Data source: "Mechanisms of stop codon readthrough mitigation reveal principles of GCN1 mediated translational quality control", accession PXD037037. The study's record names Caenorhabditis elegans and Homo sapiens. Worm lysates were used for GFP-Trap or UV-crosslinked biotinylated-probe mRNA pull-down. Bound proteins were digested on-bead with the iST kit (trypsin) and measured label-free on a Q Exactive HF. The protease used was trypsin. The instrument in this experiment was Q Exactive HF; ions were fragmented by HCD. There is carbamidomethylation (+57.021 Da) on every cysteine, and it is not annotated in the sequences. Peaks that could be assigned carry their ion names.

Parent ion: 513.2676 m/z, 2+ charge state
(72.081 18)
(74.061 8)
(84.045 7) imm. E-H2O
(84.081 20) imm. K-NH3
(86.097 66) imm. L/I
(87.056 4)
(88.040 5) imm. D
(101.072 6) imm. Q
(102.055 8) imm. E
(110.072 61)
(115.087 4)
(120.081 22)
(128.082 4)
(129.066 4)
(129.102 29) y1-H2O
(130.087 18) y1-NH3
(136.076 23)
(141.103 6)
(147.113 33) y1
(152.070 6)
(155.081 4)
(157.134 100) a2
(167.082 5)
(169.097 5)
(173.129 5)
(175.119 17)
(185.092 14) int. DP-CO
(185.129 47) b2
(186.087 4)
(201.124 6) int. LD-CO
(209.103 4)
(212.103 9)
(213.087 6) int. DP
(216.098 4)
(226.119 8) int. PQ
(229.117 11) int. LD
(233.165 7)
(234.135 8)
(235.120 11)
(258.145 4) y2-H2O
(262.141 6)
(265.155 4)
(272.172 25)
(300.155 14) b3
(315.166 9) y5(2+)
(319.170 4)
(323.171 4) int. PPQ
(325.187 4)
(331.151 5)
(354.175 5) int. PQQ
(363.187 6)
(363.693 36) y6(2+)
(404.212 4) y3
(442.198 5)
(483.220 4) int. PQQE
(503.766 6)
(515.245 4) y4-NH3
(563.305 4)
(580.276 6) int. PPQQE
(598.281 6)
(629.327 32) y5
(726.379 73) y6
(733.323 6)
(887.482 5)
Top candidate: ALDPPQQEK
Confidence in the match: high, 98%
Precursor error: +1.7 ppm | Bonds covered: 5 of 8 | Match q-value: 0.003 | Observed mass: 1024.521 Da | Stretches of unproven order: A1-L2, P5-Q6, Q7-E8